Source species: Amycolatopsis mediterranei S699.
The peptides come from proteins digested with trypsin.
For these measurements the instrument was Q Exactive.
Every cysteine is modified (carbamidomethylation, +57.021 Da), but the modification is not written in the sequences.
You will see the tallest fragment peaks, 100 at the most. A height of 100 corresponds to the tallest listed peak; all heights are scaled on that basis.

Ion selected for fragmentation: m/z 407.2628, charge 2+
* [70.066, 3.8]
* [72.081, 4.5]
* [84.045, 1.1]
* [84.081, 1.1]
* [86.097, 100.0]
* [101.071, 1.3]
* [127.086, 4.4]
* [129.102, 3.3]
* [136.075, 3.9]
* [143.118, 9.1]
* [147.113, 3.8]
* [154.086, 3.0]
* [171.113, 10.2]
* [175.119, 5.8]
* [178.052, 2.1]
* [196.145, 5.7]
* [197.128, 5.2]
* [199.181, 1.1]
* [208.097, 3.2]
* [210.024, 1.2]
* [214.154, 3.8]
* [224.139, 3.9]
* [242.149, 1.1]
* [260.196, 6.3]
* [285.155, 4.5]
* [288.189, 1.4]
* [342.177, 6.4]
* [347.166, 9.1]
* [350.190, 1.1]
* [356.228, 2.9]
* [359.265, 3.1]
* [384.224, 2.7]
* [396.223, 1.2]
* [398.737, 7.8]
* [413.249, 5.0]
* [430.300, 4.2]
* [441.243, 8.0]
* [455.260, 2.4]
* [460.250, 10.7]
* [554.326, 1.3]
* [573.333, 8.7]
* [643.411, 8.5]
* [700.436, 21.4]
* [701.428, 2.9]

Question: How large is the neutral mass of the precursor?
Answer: 812.511 Da, from (m/z − 1.00728) × 2.

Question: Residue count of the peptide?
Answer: 9 residues.

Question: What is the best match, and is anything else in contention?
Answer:
#1 LGGGVAVIK, probability 99%

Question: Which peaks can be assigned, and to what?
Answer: 147.113 = y1, 260.196 = y2, 359.265 = y3, 430.300 = y4, 643.411 = y7, 700.436 = y8, 171.113 = b2, 285.155 = b4, 384.224 = b5, 455.260 = b6, 554.326 = b7, 129.102 = y1-H2O, 143.118 = a2, 356.228 = a5, 72.081 = immonium V, 84.081 = immonium K-NH3, 86.097 = immonium L/I